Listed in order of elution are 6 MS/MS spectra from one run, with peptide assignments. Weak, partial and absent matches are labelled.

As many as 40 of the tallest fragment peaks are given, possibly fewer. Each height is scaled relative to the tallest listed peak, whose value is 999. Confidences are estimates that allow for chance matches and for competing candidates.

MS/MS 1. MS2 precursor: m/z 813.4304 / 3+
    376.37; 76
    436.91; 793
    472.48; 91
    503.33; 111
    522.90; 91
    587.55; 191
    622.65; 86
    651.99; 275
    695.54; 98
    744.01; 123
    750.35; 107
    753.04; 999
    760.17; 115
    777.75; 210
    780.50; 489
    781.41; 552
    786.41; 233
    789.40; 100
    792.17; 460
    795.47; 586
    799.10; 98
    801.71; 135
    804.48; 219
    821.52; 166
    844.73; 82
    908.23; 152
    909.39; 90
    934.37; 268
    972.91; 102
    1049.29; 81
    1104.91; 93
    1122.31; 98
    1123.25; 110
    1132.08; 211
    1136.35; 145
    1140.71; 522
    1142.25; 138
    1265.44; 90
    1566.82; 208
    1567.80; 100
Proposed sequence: (tmt)-AK(tmt)VDATEESDLAQQYGVR
Probability correct: 90%
Modified residues: a TMT 6/10/11-plex tag on the N-terminus and a TMT 6/10/11-plex tag on K2
Precursor mass error: -6.6 ppm
Residues the ladder does not order: A1-D4, Y15-R18
Ion assignments: 753.04: b10(2+) | 436.91: b4(2+) | 651.99: b8(2+) | 934.37: y8 | 804.48: y7-NH3 | 1566.82: y14 | 587.55: b7(2+) | 821.52: y7 | 1136.35: y10 | 744.01: b10-H2O(2+) | 750.35: y6 | 972.91: b14(2+) | 1567.80: y14+i | 695.54: b9(2+) | 522.90: b6(2+) | 472.48: b5(2+) | 1265.44: y11 | 1049.29: y9

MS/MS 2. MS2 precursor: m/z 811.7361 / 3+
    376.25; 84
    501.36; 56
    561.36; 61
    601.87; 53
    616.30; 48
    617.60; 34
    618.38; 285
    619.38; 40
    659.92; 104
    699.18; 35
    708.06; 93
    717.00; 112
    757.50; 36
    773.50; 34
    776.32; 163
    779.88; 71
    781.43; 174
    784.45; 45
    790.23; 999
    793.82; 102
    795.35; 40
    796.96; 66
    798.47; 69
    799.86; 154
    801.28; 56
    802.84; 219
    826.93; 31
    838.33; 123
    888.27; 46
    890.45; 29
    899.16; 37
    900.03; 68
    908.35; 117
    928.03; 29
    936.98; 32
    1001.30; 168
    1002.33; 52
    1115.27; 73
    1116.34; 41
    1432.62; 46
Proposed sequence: (tmt)-IGGDAGTSLNSN(deam)DYGYGGQK(tmt)
Probability correct: 90%
Modified residues: a TMT 6/10/11-plex tag on the N-terminus, deamidation on N12 and a TMT 6/10/11-plex tag on K20
Precursor mass error: +0.1 ppm
Residues the ladder does not order: I1-T7, L9-N10, N12-Y14, G18-Q19
Ion assignments: 618.38: y4 | 781.43: y5 | 1001.30: y7 or b9 | 838.33: y6 | 908.35: b16(2+) | 717.00: y11(2+) or b13(2+) | 659.92: y10(2+) | 376.25: y1 | 1115.27: b10 | 798.47: b14(2+) | 561.36: y3 | 801.28: b7 | 601.87: b11(2+) | 616.30: y9(2+) | 888.27: b8 | 619.38: y4+i | 773.50: y12(2+) | 936.98: b17(2+) | 826.93: b15(2+) | 928.03: b17-H2O(2+)

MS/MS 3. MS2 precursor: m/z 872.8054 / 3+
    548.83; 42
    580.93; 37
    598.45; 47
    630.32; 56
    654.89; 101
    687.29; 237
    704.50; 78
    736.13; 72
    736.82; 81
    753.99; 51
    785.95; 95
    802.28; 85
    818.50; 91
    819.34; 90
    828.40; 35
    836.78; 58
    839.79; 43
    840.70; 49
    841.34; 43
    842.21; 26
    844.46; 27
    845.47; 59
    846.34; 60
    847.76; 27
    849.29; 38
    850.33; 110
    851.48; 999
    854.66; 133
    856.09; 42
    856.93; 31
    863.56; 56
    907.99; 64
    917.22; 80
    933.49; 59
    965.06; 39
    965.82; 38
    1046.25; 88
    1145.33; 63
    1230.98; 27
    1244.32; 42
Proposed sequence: (tmt)-M(ox)AK(tmt)PEEVLVVEN(deam)DQGEVVR
Probability correct: 80%
Other contenders: (tmt)-MAK(tmt)P(ox)EEVLVVEN(deam)DQGEVVR (5%)
Same sequence; the site is what is uncertain.
Ion assignments for the first candidate: 687.29: y6 | 850.33: b11(2+) | 785.95: b10(2+) | 1046.25: y9 | 802.28: y7 | 736.82: b9(2+) | 917.22: y8 | 907.99: b12(2+) | 1145.33: y10 | 630.32: b7(2+) | 841.34: b11-H2O(2+)

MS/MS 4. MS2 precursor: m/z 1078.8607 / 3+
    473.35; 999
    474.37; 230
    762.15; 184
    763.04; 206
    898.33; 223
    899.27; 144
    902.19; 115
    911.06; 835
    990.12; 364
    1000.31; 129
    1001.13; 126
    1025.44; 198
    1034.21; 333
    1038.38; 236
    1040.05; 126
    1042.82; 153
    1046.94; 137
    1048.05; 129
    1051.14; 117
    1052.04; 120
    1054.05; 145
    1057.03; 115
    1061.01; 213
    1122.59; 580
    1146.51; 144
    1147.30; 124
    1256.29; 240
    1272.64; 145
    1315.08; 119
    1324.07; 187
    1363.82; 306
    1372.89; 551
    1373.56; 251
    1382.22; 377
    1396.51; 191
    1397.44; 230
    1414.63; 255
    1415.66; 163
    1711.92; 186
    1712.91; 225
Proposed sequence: (tmt)-TASISSS(ph)PSEGTPTVGSYGC(cam)TPQSLPK(tmt)
Probability correct: 40%
Other contenders: (tmt)-TASIS(ph)SSPSEGTPTVGSYGC(cam)TPQSLPK(tmt) (15%); (tmt)-TAS(ph)ISSSPSEGTPTVGSYGC(cam)TPQSLPK(tmt) (15%); (tmt)-TASISS(ph)SPSEGTPTVGSYGC(cam)TPQSLPK(tmt) (10%)
Same sequence; the site is what is uncertain.
Ion assignments for the first candidate: 473.35: y2 | 911.06: y15(2+) | 1372.89: b25-H2O(2+) | 990.12: y17(2+) | 1414.63: b12 | 1373.56: y24(2+) | 1038.38: b19(2+) | 474.37: y2+i | 1712.91: b15+i | 898.33: y6 | 1396.51: b12-H2O | 1711.92: b15 | 1415.66: b12+i | 1272.64: b23-H2O(2+) | 1146.51: y20(2+) | 899.27: y6+i | 902.19: y15-H2O(2+)

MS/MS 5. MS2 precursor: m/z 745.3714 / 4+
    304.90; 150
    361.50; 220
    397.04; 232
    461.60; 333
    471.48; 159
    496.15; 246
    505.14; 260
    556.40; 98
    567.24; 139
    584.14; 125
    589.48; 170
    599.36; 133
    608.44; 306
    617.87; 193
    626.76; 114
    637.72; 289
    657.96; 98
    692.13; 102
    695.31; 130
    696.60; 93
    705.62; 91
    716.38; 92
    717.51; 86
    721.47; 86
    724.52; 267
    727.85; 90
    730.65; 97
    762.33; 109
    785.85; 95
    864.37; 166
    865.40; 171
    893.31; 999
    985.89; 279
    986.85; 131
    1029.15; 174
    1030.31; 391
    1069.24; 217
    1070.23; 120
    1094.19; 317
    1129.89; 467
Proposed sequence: (tmt)-LQHLAESWGGK(tmt)EN(deam)GFGLAEC(cam)C(cam)R
Probability correct: 85%
Modified residues: a TMT 6/10/11-plex tag on the N-terminus, a TMT 6/10/11-plex tag on K11, deamidation on N13, carbamidomethylation on C20 and carbamidomethylation on C21
Precursor mass error: -0.5 ppm
Residues the ladder does not order: L1-Q2, G10-E12, G14-F15, G16-L17, A18-R22
Ion assignments: 893.31: y14(2+) | 1129.89: y18(2+) | 461.60: b6(2+) | 1094.19: y17(2+) | 608.44: b3 | 637.72: b13(3+) | 985.89: y15(2+) | 397.04: b5(2+) | 361.50: b4(2+) | 865.40: y7 | 864.37: y13(2+) | 471.48: b2 | 304.90: b3(2+) | 599.36: b12(3+) | 695.31: y5 | 762.33: b17(3+) | 705.62: b15(3+) | 721.47: b4

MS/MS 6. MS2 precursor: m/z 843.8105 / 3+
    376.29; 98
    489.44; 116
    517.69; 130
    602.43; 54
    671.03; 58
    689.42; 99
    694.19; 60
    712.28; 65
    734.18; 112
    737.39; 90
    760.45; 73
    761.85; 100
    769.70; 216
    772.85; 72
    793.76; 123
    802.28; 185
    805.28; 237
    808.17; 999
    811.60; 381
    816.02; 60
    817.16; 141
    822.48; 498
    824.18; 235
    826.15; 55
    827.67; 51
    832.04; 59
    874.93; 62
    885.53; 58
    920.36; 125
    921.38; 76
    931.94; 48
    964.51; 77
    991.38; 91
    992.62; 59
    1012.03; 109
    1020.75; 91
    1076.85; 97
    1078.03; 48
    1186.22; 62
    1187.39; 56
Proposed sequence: (tmt)-K(tmt)LAFDM(ox)ATNAAC(cam)ASLLK(tmt) picked at isotope +1
Probability correct: 55%
Other contenders: (tmt)-K(tmt)LAFDM(ox)ATN(deam)AAC(cam)ASLLK(tmt) (40%)
The 1 Da shift has two readings: isotope or deamidation.
Ion assignments for the first candidate: 805.28: b11(2+) | 769.70: b10(2+) | 517.69: b5(2+) | 920.36: y6 or b13(2+) | 489.44: y2 | 734.18: b9(2+) | 1012.03: b15-NH3(2+) or b15-H2O(2+) | 689.42: y4 | 376.29: y1 | 1076.85: b16(2+) | 991.38: y7 | 1020.75: b15(2+) | 760.45: y5 | 602.43: y3

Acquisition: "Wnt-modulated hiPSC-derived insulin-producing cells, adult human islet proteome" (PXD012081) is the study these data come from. Species: Homo sapiens. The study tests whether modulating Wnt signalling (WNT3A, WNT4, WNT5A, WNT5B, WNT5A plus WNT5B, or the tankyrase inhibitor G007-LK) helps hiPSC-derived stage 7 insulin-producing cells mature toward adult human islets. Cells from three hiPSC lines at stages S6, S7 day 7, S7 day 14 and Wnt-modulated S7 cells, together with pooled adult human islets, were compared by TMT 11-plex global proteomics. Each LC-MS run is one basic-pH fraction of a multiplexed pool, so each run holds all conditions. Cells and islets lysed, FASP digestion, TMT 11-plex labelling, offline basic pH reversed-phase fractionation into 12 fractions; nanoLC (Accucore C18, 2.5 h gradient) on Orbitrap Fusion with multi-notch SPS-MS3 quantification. The sample: run type: fraction series; material: hiPSC-derived pancreatic endocrine cells and adult pancreatic islets (mixed in TMT pool); extract: basic pH reversed-phase peptide fraction. Enzyme used for proteolysis: trypsin. Acquired on Orbitrap Fusion with CID. The fragment scans are low resolution (about ±0.5 m/z).